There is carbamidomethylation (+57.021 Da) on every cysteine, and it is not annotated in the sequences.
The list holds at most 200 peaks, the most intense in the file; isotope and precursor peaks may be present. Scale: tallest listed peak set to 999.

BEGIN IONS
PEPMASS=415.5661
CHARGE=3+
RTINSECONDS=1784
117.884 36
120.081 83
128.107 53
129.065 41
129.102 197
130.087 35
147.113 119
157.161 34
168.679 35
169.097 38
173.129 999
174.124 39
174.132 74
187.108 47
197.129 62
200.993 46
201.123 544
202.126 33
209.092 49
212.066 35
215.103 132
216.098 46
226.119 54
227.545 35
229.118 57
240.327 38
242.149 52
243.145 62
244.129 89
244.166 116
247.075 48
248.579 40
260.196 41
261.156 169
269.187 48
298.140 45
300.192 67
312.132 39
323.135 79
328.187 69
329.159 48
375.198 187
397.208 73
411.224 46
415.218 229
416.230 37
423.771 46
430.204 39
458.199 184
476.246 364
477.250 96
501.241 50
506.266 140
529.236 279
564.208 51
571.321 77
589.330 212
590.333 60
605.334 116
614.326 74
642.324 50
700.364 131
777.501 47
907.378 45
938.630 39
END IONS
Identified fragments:
147.113 → y1 +K
261.156 → y2 +N
375.198 → y3 +N
476.246 → y4 +T
589.330 → y5 +L
201.123 → b2 +SL
300.192 → b3 +V
129.102 → y1-H2O
130.087 → y1-NH3
243.145 → y2-H2O
244.129 → y2-NH3
571.321 → y5-H2O
700.364 → y6-NH3
397.208 → b4-H2O
173.129 → a2
187.108 → VD-CO internal
215.103 → VD internal
216.098 → TN internal
229.118 → DL internal
242.149 → LQ internal
328.187 → LVD internal
174.132 → a2 isotope
202.126 → b2 isotope
477.250 → y4 isotope
590.333 → y5 isotope
Candidate: SLVDLQLTNNK 99%
Precursor mass error: -0.6 ppm
Bond coverage: 7 of 10
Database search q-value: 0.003
Measured neutral mass: 1243.676 Da
Likely interfering peptide: RDGEALVDMLK (3+, m/z 416.22): y2 260.196, b3 329.159, b4 458.199, y4 506.266, b5 529.236, y5 605.334, b6 642.324

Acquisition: Digestion was done with trypsin. Instrument used: Q Exactive.